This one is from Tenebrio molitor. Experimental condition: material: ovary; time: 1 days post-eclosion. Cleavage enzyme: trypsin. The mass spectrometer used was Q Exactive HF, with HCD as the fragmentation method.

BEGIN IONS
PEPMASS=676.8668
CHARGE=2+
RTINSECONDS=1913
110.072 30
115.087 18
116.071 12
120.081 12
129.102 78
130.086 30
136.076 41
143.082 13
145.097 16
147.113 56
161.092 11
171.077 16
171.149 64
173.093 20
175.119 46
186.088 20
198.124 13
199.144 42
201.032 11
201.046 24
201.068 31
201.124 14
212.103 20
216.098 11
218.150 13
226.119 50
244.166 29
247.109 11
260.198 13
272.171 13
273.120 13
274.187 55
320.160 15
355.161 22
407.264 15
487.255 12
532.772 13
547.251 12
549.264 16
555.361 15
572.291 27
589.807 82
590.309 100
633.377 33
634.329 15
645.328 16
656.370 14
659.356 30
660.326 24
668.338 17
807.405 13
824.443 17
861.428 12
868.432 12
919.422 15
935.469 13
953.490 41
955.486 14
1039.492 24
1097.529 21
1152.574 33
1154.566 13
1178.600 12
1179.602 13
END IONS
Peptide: TNH[Carbamidomethyl]QGVLQSIAK
ID confidence: doubtful, 25%
Other candidates: [Carbamidomethyl]-TNHQGVLQSIAK, doubtful, 5%
Same sequence; the site is what is uncertain.
Interpreted peaks (best match):
  110.07 imm. H
  129.10 y1-18
  130.09 y1-17
  147.11 y1
  201.12 y2-17
  216.10 b2
  218.15 y2
  807.41 b7
  935.47 b8